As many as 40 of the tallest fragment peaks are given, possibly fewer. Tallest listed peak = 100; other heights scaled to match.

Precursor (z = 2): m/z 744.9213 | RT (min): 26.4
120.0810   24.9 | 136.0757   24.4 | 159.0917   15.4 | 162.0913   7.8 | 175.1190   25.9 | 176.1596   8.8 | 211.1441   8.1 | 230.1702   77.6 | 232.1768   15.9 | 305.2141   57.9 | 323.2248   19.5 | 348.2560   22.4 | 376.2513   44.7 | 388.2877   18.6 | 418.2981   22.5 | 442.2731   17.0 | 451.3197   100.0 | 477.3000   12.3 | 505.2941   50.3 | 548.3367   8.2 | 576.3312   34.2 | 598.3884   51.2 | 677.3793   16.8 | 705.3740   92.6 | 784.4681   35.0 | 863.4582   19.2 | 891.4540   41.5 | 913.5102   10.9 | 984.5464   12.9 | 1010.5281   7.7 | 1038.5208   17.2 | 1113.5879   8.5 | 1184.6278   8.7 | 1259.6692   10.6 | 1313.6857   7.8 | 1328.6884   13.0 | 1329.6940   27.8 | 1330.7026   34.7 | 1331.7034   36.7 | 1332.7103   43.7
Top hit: [TMTpro]-AEAEWFK[TMTpro]
ID confidence: 99%
Modified residues: a TMTpro tag on the N-terminus and a TMTpro tag on K7; Molecular formula: C58[13C]14H107N11[15N]4O18; Backbone bonds with an ion: 6 of 6; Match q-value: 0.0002; Protein match: Titin (Ttn, A2ASS6); Precursor neutral mass: 1487.828 Da; Residues whose order the peaks leave open: none
Peaks accounted for:
120.0810   24.9 immonium F | 136.0757   24.4 unknown | 159.0917   15.4 immonium W | 162.0913   7.8 unknown | 175.1190   25.9 unknown | 176.1596   8.8 unknown | 211.1441   8.1 unknown | 230.1702   77.6 unknown | 232.1768   15.9 unknown | 305.2141   57.9 tag ion | 323.2248   19.5 unknown | 348.2560   22.4 a1 | 376.2513   44.7 b1 | 388.2877   18.6 unknown | 418.2981   22.5 unknown | 442.2731   17.0 unknown | 451.3197   100.0 y1 | 477.3000   12.3 a2 | 505.2941   50.3 b2 | 548.3367   8.2 a3 | 576.3312   34.2 b3 | 598.3884   51.2 y2 | 677.3793   16.8 a4 | 705.3740   92.6 b4 | 784.4681   35.0 y3 | 863.4582   19.2 a5 | 891.4540   41.5 b5 | 913.5102   10.9 y4 | 984.5464   12.9 y5 | 1010.5281   7.7 a6 | 1038.5208   17.2 b6 | 1113.5879   8.5 y6 | 1184.6278   8.7 unknown | 1259.6692   10.6 unknown | 1313.6857   7.8 unknown | 1328.6884   13.0 unknown | 1329.6940   27.8 unknown | 1330.7026   34.7 unknown | 1331.7034   36.7 unknown | 1332.7103   43.7 unknown

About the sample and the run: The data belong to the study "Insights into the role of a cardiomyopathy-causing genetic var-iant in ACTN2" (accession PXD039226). Species of origin: Mus musculus. Experimental condition: strain: C57BL/6J; material: embryonic heart ventricle; time: embryonic day 15.5; multiplexed genotypes: wild type and homozygous Actn2 p.Met228Thr (6 each). Cleaved with trypsin. Acquired on Q Exactive HF.